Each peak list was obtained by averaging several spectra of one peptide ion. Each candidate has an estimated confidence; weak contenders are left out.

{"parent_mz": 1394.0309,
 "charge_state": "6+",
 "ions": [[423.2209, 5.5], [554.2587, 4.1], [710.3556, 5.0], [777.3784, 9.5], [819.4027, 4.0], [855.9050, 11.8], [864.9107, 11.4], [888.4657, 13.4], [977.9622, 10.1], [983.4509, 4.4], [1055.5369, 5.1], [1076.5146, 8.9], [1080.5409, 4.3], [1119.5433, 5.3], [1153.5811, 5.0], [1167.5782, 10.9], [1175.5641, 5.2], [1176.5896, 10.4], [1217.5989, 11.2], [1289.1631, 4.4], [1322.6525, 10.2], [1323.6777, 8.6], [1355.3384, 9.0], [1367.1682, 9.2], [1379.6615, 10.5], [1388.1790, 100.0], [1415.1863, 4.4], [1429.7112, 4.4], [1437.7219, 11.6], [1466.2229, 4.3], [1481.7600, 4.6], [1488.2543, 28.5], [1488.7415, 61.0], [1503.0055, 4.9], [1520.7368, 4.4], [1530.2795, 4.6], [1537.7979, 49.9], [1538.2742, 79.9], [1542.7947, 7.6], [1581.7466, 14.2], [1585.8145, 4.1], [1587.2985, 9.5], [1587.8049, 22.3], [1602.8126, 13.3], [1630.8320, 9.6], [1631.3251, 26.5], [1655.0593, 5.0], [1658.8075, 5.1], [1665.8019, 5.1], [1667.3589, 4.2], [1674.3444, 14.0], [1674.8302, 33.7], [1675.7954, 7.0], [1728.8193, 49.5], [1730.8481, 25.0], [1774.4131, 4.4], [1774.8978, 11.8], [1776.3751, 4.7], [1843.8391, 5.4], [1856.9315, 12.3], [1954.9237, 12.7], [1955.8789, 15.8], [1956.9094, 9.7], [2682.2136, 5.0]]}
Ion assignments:
y11^3 423.2209
int. KDYF 554.2587
b17-18^2 855.9050
b17^2 864.9107
y8 888.4657
b19^2 977.9622
b12 1076.5146
b23-17^2 1167.5782
b13 1175.5641
b40^3 1355.3384
y25-17^2 1379.6615
y25^2 1388.1790
y26^2 1437.7219
y27^2 1488.2543
y27^2 M+1 1488.7415
y28^2 1537.7979
y28^2 M+1 1538.2742
b16 1581.7466
y29^2 1587.2985
y29^2 M+1 1587.8049
y30^2 1630.8320
y30^2 M+1 1631.3251
y31-17^2 1665.8019
y31^2 1674.3444
y31^2 M+1 1674.8302
b17 1728.8193
y32^2 1730.8481
y33^2 1774.4131
b35^2 1774.8978
b19 1954.9237
Peptide candidates:
1. STSGGTAALGC[Carbamidomethyl]LVKDYFPEPVTVSWN[Deamidated]SGALTSGVHTFPAVLQSSGLYSLSSVVTVPSSSLGTQTYIC[Carbamidomethyl]NVNHKPSNTKVDK (confidence 0.25)
2. STSGGTAALGC[Carbamidomethyl]LVKDYFPEPVTVSWNSGALTSGVHTFPAVLQ[Deamidated]SSGLYSLSSVVTVPSSSLGTQTYIC[Carbamidomethyl]NVNHKPSNTKVDK (confidence 0.20)
3. STSGGTAALGC[Carbamidomethyl]LVKDYFPEPVTVSWNSGALTSGVHTFPAVLQSSGLYSLSSVVTVPSSSLGTQTYIC[Carbamidomethyl]N[Deamidated]VNHKPSNTKVDK (confidence 0.05)
4. STSGGTAALGC[Carbamidomethyl]LVKDYFPEPVTVSWNSGALTSGVHTFPAVLQSSGLYSLSSVVTVPSSSLGTQTYIC[Carbamidomethyl]NVN[Deamidated]HKPSNTKVDK (confidence 0.05)

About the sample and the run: The spectra were recorded with HCD fragmentation.